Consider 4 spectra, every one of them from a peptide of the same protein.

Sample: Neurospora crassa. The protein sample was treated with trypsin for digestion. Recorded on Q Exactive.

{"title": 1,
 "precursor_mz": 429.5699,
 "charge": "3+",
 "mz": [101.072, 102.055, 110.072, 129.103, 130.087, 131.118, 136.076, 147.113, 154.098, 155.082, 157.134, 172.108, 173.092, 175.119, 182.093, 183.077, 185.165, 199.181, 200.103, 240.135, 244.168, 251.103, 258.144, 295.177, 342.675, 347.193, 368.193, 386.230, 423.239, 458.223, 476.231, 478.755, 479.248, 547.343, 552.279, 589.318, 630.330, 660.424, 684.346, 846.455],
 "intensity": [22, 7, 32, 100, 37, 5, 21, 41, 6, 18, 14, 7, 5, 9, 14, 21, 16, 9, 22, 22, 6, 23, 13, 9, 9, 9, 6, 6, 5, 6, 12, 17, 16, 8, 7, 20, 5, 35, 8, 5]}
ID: QALQEKLEAEK (99%)
Fragment assignments: y1-H2O = 129.10, y1 = 147.11, y1-NH3 = 130.09, a1 = 101.07, b2 = 200.10, b2-NH3 = 183.08, y5 = 589.32, y8-H2O 2+ = 478.76, y8-NH3 2+ = 479.25, b2-H2O = 182.09, y2-H2O = 258.14, y4 = 476.23, b3-H2O = 295.18, y3 = 347.19, b5-H2O = 552.28, a2 = 172.11, imm(E) = 102.06, y4-H2O = 458.22, b4-H2O = 423.24, y7 = 846.46

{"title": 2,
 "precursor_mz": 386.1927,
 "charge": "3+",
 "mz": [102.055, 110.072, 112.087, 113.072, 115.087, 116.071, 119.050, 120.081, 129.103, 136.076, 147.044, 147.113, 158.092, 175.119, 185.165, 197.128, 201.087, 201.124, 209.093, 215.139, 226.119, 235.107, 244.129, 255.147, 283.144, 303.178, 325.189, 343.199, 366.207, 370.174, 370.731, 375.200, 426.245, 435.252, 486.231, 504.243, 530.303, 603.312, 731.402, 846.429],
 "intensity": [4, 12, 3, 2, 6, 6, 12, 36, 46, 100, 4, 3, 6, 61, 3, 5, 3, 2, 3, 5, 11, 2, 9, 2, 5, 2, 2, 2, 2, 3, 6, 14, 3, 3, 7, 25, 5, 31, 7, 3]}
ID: YFDKVEAER (99%)
Fragment assignments: imm(Y) = 136.08, y1 = 175.12, imm(F) = 120.08, y5 = 603.31, y4 = 504.24, y3 = 375.20, DK internal = 244.13, y6 = 731.40, y4-H2O = 486.23, y1-NH3 = 158.09, a2 = 283.14, imm(E) = 102.06, y7 = 846.43, imm(R-NH3) = 112.09, EA internal = 201.09, DKV internal = 343.20, y6 2+ = 366.21

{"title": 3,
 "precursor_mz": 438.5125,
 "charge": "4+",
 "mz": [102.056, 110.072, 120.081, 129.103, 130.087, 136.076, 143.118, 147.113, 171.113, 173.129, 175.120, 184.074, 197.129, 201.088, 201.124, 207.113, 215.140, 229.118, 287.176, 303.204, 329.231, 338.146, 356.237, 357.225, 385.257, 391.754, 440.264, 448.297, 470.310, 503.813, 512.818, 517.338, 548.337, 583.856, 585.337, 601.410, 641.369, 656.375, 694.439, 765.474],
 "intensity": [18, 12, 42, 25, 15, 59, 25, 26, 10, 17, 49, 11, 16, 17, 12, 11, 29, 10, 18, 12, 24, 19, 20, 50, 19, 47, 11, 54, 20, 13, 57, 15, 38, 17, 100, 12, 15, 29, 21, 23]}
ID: RSILDAAEIAGLRPLR (99%)
Fragment assignments: b5 = 585.34, y9 2+ = 512.82, y8 2+ = 448.30, b3 = 357.23, y1 = 175.12, y7 2+ = 391.75, y10 2+ = 548.34, b6 = 656.38, GL-CO internal = 143.12, a3 = 329.23, y7-NH3 = 765.47, y6-NH3 = 694.44, y6 2+ = 356.24, b4 = 470.31, y3 = 385.26, imm(E) = 102.06, SI-CO internal = 173.13, y11 2+ = 583.86, AE internal = 201.09, y12 2+ = 641.37, y9-H2O 2+ = 503.81, SI internal = 201.12, LD internal = 229.12, GL internal = 171.11

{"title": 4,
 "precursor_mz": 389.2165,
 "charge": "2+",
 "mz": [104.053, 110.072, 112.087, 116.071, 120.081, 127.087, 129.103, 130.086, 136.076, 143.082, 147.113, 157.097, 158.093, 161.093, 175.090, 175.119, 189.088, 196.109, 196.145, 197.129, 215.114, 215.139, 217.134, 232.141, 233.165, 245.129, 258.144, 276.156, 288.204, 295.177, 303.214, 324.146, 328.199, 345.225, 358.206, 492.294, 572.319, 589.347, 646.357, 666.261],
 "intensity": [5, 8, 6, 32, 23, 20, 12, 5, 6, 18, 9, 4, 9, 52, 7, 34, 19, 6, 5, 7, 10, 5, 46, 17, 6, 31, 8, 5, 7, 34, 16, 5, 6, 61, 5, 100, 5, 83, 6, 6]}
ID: TSPFIGR (99%)
Fragment assignments: y4 = 492.29, y5 = 589.35, y3 = 345.23, a2 = 161.09, PF-CO internal = 217.13, y1 = 175.12, y5 2+ = 295.18, PF internal = 245.13, imm(F) = 120.08, b2 = 189.09, y2 = 232.14, y2-NH3 = 215.11, y1-NH3 = 158.09, a3 = 258.14, y3-NH3 = 328.20, imm(R-NH3) = 112.09, y5-NH3 = 572.32

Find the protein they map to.
Heat shock protein hsp88 (hsp88, O74225).

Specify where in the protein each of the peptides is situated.
RSILDAAEIAGLRPLR (153-168), TSPFIGR (456-462), YFDKVEAER (646-654), QALQEKLEAEK (655-665).

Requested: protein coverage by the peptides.
Sequence coverage is 6% (43 of 707 residues).